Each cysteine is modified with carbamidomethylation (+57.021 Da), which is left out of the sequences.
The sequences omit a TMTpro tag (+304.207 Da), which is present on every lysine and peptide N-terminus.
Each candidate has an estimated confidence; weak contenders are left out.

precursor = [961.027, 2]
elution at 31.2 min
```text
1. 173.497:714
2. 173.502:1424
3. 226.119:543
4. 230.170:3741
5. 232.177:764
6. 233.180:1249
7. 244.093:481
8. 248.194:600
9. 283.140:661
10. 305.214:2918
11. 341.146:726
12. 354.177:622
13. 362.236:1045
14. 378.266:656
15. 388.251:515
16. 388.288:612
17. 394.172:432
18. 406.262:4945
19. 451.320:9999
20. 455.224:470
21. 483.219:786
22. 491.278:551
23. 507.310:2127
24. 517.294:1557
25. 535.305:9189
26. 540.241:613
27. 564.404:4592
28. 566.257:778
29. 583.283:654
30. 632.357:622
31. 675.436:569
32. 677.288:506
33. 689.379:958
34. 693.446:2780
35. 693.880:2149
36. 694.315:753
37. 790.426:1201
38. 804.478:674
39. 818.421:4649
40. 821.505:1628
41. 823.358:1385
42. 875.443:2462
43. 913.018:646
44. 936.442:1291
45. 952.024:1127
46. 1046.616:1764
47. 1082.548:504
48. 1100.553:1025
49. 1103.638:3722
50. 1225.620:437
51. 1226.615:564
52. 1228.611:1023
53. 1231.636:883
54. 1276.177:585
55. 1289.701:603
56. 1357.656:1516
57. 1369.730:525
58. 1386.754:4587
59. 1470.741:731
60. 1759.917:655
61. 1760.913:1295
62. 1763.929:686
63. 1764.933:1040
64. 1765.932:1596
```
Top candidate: TEPGEGPQQEIK (99%)
Mods: only the fixed ones
Molecular formula: C71[13C]14H139N17[15N]4O28
Calculated monoisotopic mass: 1920.0450 Da
Matched intensity: 75%
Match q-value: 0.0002
Source protein: Striated muscle-specific serine/threonine-protein kinase (Speg, Q63638)
Protein's organism: Rattus norvegicus
Measured neutral mass: 1920.039 Da
Residues the ladder does not order: P7-Q8
Assigned peaks: y1 = 451.320; y2 = 564.404; y3 = 693.446; y4 = 821.505; y6 = 1046.616; y7 = 1103.638; y9 = 1289.701; y10 = 1386.754; y10(2+) = 693.880; b1 = 406.262; b2 = 535.305; b3 = 632.357; b4 = 689.379; b5 = 818.421; b6 = 875.443; b8 = 1100.553; b9 = 1228.611; b10 = 1357.656; b11 = 1470.741; y3-H2O = 675.436; y4-NH3 = 804.478; y10-NH3 = 1369.730; b2-H2O = 517.294; b8-H2O = 1082.548; a1 = 378.266; a2 = 507.310; a5 = 790.426; parent-H2O(2+) = 952.024; int. PQ = 226.119; int. GEG = 244.093; int. GPQ = 283.140; int. PGEG = 341.146; int. PQQ = 354.177; int. PQQE = 483.219; int. PGEGPQ = 566.257; whole tag = 305.214

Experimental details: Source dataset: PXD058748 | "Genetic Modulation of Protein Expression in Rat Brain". The sample material stems from Rattus norvegicus. The sample was digested using trypsin. The fragmentation method was HCD, and the measurements were made on Orbitrap Fusion.